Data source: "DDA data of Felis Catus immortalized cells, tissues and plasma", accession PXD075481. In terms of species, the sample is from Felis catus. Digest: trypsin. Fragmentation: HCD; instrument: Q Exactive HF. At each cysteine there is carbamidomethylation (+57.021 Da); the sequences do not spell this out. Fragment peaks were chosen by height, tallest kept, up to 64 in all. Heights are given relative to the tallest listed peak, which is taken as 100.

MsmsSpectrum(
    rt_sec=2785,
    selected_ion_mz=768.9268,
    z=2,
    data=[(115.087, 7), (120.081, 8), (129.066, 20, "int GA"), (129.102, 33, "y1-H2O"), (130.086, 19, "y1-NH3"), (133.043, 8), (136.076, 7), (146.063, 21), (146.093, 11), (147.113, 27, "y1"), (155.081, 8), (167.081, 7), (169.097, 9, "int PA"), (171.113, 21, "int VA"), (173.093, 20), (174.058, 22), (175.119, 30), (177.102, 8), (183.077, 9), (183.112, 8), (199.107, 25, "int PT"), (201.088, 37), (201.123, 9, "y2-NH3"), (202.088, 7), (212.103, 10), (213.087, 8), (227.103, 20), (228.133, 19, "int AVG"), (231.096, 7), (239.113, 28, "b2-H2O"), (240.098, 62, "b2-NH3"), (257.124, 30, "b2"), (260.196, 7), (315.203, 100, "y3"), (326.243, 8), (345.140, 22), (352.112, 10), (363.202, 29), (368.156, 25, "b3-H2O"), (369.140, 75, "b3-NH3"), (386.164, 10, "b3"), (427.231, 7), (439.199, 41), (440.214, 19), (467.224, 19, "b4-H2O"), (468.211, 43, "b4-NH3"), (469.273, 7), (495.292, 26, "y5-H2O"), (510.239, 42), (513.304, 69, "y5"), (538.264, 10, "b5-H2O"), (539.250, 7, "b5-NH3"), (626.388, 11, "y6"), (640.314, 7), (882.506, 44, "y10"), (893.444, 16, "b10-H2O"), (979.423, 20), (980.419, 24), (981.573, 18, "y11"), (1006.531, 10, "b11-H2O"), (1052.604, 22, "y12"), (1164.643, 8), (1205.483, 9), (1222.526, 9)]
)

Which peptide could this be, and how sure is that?
  QQEVAVGGAALPTPAK, probability 99%

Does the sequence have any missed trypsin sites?
No missed cleavages.